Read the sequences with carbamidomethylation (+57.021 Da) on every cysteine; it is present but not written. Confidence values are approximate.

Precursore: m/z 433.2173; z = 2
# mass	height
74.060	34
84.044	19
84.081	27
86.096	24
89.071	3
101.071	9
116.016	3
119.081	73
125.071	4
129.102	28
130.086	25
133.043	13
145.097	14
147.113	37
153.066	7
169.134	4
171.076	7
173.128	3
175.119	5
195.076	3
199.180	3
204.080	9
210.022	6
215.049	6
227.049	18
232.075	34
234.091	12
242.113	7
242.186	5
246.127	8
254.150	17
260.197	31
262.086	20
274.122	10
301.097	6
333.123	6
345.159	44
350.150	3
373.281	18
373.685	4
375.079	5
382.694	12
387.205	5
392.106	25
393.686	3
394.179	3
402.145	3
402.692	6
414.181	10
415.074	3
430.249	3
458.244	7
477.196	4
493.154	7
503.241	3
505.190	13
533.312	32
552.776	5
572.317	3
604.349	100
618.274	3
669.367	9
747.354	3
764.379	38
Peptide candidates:
1. TCACLLK | 99%
PTMs: only the fixed ones
Matched intensity: 68%
Cleavages seen: 6 of 6
Taxon: Pisum sativum
Peaks accounted for: [(604.35, "y5"), (345.16, "ACL internal"), (764.38, "y6"), (147.11, "y1"), (232.08, "CA internal"), (74.06, "a1"), (533.31, "y4"), (260.20, "y2"), (129.10, "y1-H2O"), (84.08, "immonium K-NH3"), (130.09, "y1-NH3"), (392.11, "CAC internal"), (86.10, "immonium L/I"), (262.09, "b2"), (373.28, "y3"), (133.04, "immonium C(cam)"), (505.19, "CACL internal"), (234.09, "a2"), (382.69, "y6++"), (274.12, "CL internal"), (204.08, "CA-CO internal"), (246.13, "CL-CO internal"), (493.15, "b4"), (458.24, "ACLL internal"), (333.12, "b3"), (387.21, "CLL internal"), (242.19, "y2-H2O"), (747.35, "y6-NH3")]

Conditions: The sample was taken from Lathyrus oleraceus. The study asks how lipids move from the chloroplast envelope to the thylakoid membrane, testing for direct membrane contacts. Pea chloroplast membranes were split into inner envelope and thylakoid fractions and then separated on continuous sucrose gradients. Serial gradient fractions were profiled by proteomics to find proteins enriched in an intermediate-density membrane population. Conditions of this sample: material: chloroplast membrane fraction; extract: sucrose gradient membrane fraction, in-gel tryptic digest. Digested with trypsin. Tandem mass spectra were obtained on Orbitrap Eclipse.